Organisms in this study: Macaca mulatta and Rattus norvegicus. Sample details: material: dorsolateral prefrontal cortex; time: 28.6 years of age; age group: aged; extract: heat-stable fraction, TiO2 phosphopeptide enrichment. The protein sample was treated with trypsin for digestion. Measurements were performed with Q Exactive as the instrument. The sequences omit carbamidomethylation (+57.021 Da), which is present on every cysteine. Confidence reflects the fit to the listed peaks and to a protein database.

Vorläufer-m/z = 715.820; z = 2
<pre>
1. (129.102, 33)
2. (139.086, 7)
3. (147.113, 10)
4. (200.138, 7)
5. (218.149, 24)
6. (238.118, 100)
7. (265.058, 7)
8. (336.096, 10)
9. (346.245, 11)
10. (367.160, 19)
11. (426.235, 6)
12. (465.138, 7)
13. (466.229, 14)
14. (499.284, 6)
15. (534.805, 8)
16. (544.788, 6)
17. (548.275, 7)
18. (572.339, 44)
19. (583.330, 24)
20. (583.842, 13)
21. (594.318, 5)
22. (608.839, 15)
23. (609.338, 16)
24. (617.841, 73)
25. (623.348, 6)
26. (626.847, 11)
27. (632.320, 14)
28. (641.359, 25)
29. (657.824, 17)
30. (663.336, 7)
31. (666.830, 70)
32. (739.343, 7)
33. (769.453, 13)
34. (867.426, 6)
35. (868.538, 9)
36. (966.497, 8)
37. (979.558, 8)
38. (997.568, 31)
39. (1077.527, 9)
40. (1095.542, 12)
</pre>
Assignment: S(+79.97)PAEVKS(+79.97)PEKAK
Estimated confidence: confident, 99%
Cleavages seen: 10 of 11 | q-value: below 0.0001 | Neutral mass: 1429.625 Da | Residues whose order the peaks leave open: P8-E9
Ion assignments: y1 (147.113), y2 (218.149), y3 (346.245), y5 (572.339), y6 (739.343), y7 (867.426), y8 (966.497), y9 (1095.542), y9^2+ (548.275), y11^2+ (632.320), b2 (265.058), b3 (336.096), b4 (465.138), y1-H2O (129.102), y2-H2O (200.138), y6-H3PO4 (641.359), y7-H3PO4 (769.453), y9-H3PO4 (997.568), y9-H2O (1077.527), y9-H3PO4^2+ (499.284), y10-H3PO4^2+ (534.805), y11-H3PO4^2+ (583.330), b3-H3PO4 (238.118), b4-H3PO4 (367.160), b5-H3PO4 (466.229), precursor-H3PO4^2+ (666.830), int. PEKA (426.235)